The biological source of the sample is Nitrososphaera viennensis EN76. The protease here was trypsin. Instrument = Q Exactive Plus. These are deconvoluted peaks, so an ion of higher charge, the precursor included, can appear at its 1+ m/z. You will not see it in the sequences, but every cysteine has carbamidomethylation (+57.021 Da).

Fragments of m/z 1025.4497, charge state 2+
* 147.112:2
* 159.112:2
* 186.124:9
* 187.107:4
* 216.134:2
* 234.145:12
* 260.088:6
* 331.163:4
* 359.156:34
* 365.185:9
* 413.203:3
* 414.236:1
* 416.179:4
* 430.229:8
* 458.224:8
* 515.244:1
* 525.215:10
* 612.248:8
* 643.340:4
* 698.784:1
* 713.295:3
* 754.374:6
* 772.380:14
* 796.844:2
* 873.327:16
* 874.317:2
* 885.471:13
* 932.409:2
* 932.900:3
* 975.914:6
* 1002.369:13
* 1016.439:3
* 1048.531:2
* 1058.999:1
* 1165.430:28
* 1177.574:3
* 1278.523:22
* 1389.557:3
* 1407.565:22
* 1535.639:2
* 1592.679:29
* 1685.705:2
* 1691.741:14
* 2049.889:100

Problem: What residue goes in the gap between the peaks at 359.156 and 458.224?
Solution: The match is valine (V): gap 99.068, residue mass 99.068.

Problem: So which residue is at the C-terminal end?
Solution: K (lysine).

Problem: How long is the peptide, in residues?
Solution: Number of residues: 18.

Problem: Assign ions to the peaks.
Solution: 147.112 [y1], 234.145 [y2], 365.185 [y3], 525.215 [y4], 612.248 [y5], 713.295 [y6], 873.327 [y7], 1002.369 [y8], 1165.430 [y9], 1278.523 [y10], 1407.565 [y11], 1535.639 [y12], 1592.679 [y13], 796.844 [y13++], 1691.741 [y14], 975.914 [y17++], 187.107 [b2], 359.156 [b4], 458.224 [b5], 515.244 [b6], 643.340 [b7], 772.380 [b8], 885.471 [b9], 1048.531 [b10], 1177.574 [b11], 1685.705 [b15], 1389.557 [y11-H2O], 754.374 [b8-H2O], 159.112 [a2], 216.134 [a3], 331.163 [a4], 430.229 [a5], 1016.439 [p-H2O++], 2049.889 [p], 186.124 [internal-GK], 260.088 [internal-SGD], 414.236 [internal-VGKE]

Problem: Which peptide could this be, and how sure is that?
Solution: VSGDVGKEIYECTSCMSK - very high

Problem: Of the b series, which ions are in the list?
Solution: b2, b4, b5, b6, b7, b8, b9, b10, b11 and b15.

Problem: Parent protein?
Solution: Uncharacterized protein (NVIE_003240, A0A060HGQ1), residues 22 to 39.